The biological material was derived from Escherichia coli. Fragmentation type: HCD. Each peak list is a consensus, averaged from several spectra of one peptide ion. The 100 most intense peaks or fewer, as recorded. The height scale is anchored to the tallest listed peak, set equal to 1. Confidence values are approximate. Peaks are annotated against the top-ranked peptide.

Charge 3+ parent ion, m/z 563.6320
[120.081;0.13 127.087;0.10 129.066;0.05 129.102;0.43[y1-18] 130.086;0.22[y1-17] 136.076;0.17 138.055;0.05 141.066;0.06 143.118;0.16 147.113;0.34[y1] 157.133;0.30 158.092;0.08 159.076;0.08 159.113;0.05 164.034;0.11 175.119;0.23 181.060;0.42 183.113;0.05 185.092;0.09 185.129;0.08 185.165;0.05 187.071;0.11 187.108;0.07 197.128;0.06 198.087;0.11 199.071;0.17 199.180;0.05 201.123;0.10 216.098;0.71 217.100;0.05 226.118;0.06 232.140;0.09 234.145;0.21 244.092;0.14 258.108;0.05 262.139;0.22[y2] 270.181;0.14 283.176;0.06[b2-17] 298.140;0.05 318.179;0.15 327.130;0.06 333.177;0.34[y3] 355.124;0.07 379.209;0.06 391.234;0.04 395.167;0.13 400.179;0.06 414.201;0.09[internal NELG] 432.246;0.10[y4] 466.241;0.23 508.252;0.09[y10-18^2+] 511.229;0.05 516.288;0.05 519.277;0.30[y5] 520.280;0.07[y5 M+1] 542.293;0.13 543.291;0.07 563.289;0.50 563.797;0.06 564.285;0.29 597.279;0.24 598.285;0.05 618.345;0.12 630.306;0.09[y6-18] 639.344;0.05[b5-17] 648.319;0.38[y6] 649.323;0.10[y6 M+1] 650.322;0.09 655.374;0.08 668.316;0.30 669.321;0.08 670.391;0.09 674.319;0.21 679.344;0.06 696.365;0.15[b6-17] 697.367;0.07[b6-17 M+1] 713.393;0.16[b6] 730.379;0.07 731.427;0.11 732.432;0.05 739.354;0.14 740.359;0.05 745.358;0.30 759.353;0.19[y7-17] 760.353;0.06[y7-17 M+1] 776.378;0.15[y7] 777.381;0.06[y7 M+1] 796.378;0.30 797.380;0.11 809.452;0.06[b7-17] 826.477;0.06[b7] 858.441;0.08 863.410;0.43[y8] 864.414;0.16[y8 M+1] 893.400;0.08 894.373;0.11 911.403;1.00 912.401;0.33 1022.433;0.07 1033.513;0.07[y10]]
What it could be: {"KK[Carbamyl]NELGLSQESVADK": "tentative", "K[Carbamyl]KNELGLSQESVADK": "doubtful", "[Carbamyl]-KKNELGLSQESVADK": "doubtful"}
The peaks do not settle the modification site.